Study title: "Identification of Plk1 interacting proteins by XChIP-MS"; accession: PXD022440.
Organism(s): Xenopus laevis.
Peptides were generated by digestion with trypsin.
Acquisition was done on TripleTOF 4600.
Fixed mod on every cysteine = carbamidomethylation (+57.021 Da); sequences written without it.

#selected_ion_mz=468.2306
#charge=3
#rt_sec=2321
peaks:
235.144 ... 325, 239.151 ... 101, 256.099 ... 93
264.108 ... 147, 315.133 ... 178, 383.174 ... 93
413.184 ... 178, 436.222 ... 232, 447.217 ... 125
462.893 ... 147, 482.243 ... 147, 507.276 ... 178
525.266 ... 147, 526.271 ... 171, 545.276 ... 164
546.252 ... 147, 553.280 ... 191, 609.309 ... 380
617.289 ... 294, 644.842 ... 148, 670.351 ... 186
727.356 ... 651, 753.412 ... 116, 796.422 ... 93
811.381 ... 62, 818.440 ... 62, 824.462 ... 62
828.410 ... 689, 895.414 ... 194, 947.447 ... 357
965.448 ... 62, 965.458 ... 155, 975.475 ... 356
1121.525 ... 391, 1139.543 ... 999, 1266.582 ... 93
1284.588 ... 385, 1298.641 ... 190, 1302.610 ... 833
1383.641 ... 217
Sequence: NAEISASIASHM[Oxidation]R
Est. probability: 90%
Modifications: oxidation on M12; Theoretical neutral mass: 1401.6671 Da; Error: +2.1 ppm; Intensity explained: 15%; Cleavages seen: 5 of 12; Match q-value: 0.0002; Species: Xenopus laevis; Precursor neutral mass: 1401.670 Da; Stretches of unproven order: N1-A2, S5-I8, S10-R13
Peak labels:
  315.13 b3
  546.25 y4
  609.31 y11++
  617.29 y5
  753.41 y7-CH4SO
  975.48 y9